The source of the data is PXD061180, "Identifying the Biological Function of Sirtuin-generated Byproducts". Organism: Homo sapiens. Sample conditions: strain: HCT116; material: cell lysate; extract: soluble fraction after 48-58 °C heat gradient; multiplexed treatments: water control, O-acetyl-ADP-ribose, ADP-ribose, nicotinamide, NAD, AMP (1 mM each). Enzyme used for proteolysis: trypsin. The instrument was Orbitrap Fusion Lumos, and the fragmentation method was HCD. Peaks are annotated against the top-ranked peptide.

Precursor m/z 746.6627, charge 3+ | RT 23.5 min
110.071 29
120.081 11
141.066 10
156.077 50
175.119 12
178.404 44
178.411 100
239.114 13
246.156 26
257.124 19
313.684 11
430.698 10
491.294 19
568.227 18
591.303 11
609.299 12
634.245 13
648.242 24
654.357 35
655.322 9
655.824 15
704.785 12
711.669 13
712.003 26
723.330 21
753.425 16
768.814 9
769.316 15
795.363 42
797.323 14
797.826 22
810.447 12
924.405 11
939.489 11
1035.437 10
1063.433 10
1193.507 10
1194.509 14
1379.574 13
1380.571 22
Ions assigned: 110.071 [H immonium], 120.081 [F immonium], 156.077 [y1], 239.114 [y2-18], 257.124 [y2], 430.698 [b4(2+)], 568.227 [b6(2+)], 648.242 [b7(2+)], 704.785 [b8(2+)], 723.330 [b3], 768.814 [b9(2+)], 769.316 [b9(2+) isotope], 797.323 [b10(2+)], 797.826 [b10(2+) isotope]
Assignment: (tmtpro)-EC(cam)EHC(cam)DC(cam)LQGFQLTH
Certainty: secure, 99%
Modifications: a TMTpro tag on the N-terminus, carbamidomethylation on C2, carbamidomethylation on C5 and carbamidomethylation on C7
Molecular formula: C86[13C]7H141N25[15N]2O31S3
Intensity explained: 34%
Bond coverage: 9 of 14
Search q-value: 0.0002
Observed mass: 2236.966 Da
Specificity: one end was not made by the enzyme